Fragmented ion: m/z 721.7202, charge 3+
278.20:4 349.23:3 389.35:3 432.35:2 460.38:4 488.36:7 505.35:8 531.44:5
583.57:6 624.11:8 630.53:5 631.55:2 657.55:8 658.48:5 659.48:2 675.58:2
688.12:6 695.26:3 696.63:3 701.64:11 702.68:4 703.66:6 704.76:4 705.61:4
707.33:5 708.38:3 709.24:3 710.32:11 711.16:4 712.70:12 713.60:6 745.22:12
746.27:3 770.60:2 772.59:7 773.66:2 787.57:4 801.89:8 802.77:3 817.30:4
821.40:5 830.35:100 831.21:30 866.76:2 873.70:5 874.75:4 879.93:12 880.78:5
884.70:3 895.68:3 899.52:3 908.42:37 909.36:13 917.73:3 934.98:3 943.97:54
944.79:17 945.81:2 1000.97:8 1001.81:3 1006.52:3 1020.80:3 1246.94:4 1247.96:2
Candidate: YNAGVGINKPEFTAAVVVADK (99%)
Molecular formula: C98H155N25O30 | Matched intensity: 59% | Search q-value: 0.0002 | Order not fixed by the main ion series: Y1-N2, N8-K9, P10-E11, V18-K21
Peaks accounted for:
  432.35 y4
  531.44 y5
  630.53 y6
  701.64 y7
  772.59 y8
  873.70 y9
  1020.80 y10
  745.22 y14++
  801.89 y15++
  830.35 y16++
  879.93 y17++
  908.42 y18++
  943.97 y19++
  278.20 b2
  349.23 b3
  505.35 b5
  675.58 b7
  917.73 b9
  696.63 b13++
  866.76 b17++
  488.36 b5-NH3
  657.55 b7-H2O
  631.55 y6 M+1
  702.68 y7 M+1
  773.66 y8 M+1
  874.75 y9 M+1

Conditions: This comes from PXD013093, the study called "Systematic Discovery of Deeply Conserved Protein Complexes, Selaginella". The analysed material came from Selaginella moellendorffii. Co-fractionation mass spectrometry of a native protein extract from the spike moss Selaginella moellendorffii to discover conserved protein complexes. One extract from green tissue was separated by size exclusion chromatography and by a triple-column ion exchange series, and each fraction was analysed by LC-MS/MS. Proteolysis: trypsin. The spectra were recorded on Orbitrap Fusion Lumos. Fragment masses are of low resolution, good to about 0.5 m/z.